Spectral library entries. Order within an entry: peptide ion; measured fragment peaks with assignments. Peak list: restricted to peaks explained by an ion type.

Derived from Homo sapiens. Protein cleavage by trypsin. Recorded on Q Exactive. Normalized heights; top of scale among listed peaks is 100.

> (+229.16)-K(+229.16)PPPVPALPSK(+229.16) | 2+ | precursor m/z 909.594
1231.76   5 = y10
1134.71   9 = y9
1037.66   4 = y8
977.66   2 = b5
949.67   2 = a5
841.53   30 = y6
744.48   4 = y5
684.48   5 = b2
673.44   11 = y4
587.43   36 = b1
575.35   6 = int PPVPAL
567.86   6 = y9^2+
560.36   54 = y3
559.43   31 = a1
559.32   2 = int PPPVPA
489.33   5 = b5^2+
463.31   3 = y2
462.27   6 = int PPVPA
391.23   16 = int PPPV
379.24   3 = int PALP
376.28   14 = y1
365.22   4 = int PVPA
359.25   2 = y1-NH3
294.18   16 = int PPV
292.16   3 = int PPP
282.18   8 = int PAL
230.17   100 = whole tag
197.13   6 = int PV
195.11   9 = int PP
169.13   6 = int PV-CO
169.10   11 = int PA
Confidence in the match: secure

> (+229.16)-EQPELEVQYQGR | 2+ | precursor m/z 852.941
1346.68   29 = y11
1328.66   15 = b9-NH3
1218.61   99 = y10
1054.56   20 = b7
992.51   37 = y8
955.49   83 = b6
826.45   22 = b5
750.39   26 = y6
713.37   40 = b4
664.84   13 = y11-H2O^2+
568.30   10 = int PELEV
523.26   12 = y4
487.27   67 = b2
469.23   12 = int PELE
459.28   36 = a2
359.21   100 = b1
331.22   65 = a1
292.13   19 = int QY
243.13   10 = int EL
232.14   12 = y2
230.17   79 = whole tag
227.10   22 = int PE
199.11   9 = int PE-CO
175.12   33 = y1
136.07   10 = imm(Y)
102.06   11 = imm(E)
101.07   11 = imm(Q)
Confidence in the match: secure

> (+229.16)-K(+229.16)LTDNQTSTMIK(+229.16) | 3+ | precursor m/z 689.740
1158.69   11 = b6
1030.62   7 = b5
916.59   53 = b4
808.48   7 = y5
721.45   4 = y4
630.38   7 = b7^2+
620.40   13 = y3
587.43   7 = b1
515.82   6 = b5^2+
489.36   17 = y2
376.28   46 = y1
294.22   9 = b1^2+
230.17   100 = whole tag
Confidence in the match: secure

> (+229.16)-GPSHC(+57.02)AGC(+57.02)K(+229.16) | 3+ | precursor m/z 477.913
896.42   3 = b7
824.40   18 = y5
807.37   2 = y5-NH3
768.37   10 = b5
740.37   19 = a5
664.37   43 = y4
608.34   46 = b4
593.33   55 = y3
590.32   5 = b4-H2O
580.34   67 = a4
536.31   17 = y2
481.23   3 = y6^2+
471.28   100 = b3
453.27   21 = b3-H2O
443.28   39 = a3
420.20   2 = b6^2+
384.24   7 = b2
376.28   27 = y1
356.25   2 = a2
298.10   2 = int HC(+57.02)
289.10   3 = int C(+57.02)AG
287.19   22 = b1
259.20   3 = a1
232.07   4 = int C(+57.02)A
230.17   38 = whole tag
204.08   11 = int C(+57.02)A-CO
133.04   32 = imm(C(cam))
111.07   3 = imm(H) isotope
110.07   94 = imm(H)
Confidence in the match: secure

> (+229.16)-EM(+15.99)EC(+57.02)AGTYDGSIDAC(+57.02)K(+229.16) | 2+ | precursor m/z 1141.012
1257.60   14 = y9
1238.52   18 = b9-CH4SO
1109.02   16 = p-CH4SO^2+
979.51   36 = y7
859.38   22 = b6-CH4SO
802.37   16 = b5-CH4SO
731.32   24 = b4-CH4SO
722.37   21 = y4
607.34   59 = y3
571.29   26 = b3-CH4SO
536.31   22 = y2
442.25   14 = b2-CH4SO
376.28   45 = y1
359.21   40 = b1
331.22   31 = a1
230.17   100 = whole tag
136.08   16 = imm(Y)
Confidence in the match: secure

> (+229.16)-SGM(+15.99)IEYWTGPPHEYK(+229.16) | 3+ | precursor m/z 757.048
1206.60   7 = b9-CH4SO
1056.56   11 = y7
1048.53   12 = b7-CH4SO
999.55   27 = y6
926.45   18 = b6
902.49   56 = y5
898.45   8 = a6
862.45   37 = b6-CH4SO
805.44   51 = y4
763.39   34 = b5
699.39   74 = b5-CH4SO
668.38   53 = y3
650.37   12 = y3-H2O
634.34   13 = b4
606.35   9 = a4
570.34   21 = b4-CH4SO
539.34   63 = y2
521.26   24 = b3
457.26   25 = b3-CH4SO
376.28   34 = y1
374.22   16 = b2
364.16   8 = int PHE
317.20   6 = b1
230.17   100 = whole tag
159.09   66 = imm(W)
136.08   43 = imm(Y)
110.07   30 = imm(H)
Confidence in the match: secure